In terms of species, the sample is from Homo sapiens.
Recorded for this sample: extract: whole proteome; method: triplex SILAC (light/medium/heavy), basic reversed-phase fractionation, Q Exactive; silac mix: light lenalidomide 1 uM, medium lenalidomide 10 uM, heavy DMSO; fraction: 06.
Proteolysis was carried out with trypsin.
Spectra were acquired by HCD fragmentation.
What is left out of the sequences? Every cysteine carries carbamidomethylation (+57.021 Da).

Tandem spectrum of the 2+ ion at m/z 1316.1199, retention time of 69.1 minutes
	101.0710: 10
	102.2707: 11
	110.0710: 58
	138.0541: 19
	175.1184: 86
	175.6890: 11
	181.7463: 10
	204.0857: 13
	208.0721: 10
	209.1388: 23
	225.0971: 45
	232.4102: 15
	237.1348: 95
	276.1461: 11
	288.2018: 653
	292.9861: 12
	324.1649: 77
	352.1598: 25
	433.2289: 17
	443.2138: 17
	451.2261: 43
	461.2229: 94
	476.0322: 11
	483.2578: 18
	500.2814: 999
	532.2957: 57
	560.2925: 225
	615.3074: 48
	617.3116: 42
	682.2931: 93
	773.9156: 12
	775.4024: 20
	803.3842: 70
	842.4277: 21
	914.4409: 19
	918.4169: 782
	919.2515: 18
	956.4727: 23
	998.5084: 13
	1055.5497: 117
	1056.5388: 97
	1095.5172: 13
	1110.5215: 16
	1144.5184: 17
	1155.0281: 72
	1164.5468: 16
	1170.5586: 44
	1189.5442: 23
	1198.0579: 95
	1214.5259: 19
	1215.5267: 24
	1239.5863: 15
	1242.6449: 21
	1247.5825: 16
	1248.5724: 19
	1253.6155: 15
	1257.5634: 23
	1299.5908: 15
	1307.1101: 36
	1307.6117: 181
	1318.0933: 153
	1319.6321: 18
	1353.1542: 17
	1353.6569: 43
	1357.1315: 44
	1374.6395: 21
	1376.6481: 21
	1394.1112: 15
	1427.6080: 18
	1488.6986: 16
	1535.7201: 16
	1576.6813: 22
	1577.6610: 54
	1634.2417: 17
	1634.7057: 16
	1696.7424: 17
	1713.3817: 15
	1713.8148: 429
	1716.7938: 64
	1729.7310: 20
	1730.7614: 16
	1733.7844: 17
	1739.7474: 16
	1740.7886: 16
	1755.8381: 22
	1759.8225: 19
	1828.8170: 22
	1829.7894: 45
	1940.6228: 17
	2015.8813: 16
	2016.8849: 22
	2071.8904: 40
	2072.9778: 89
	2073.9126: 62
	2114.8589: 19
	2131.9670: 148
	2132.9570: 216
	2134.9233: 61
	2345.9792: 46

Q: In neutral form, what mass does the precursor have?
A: 2630.225 Da, from (m/z − 1.00728) × 2.

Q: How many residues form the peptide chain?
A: Residues: 23.

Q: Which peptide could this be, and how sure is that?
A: HVSHVGWDPQNGFDVNNLDPDLR, probability 99%

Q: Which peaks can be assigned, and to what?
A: 101.0710 (immonium Q), 110.0710 (immonium H), 175.1184 (y1), 209.1388 (a2), 225.0971 (internal SH), 237.1348 (b2), 288.2018 (y2), 324.1649 (b3), 433.2289 (a4), 443.2138 (b4-H2O), 461.2229 (b4), 483.2578 (y4-NH3), 500.2814 (y4), 532.2957 (a5), 560.2925 (b5), 615.3074 (y5), 617.3116 (b6), 803.3842 (b7), 842.4277 (y7), 918.4169 (b8), 956.4727 (y8), 1055.5497 (y9), 1170.5586 (y10), 1189.5442 (y21-NH3^2), 1198.0579 (y21^2), 1247.5825 (y22^2), 1257.5634 (b11), 1307.1101 (precursor-H2O^2), 1307.6117 (precursor-NH3^2), 1374.6395 (y12), 1488.6986 (y13), 1576.6813 (b14), 1713.8148 (y15), 1828.8170 (y16), 2016.8849 (b18), 2131.9670 (b19), 2132.9570 (b19 M+1)

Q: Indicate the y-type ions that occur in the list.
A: y1, y2, y4, y5, y7, y8, y9, y10, y12, y13, y15, y16, y21 and y22.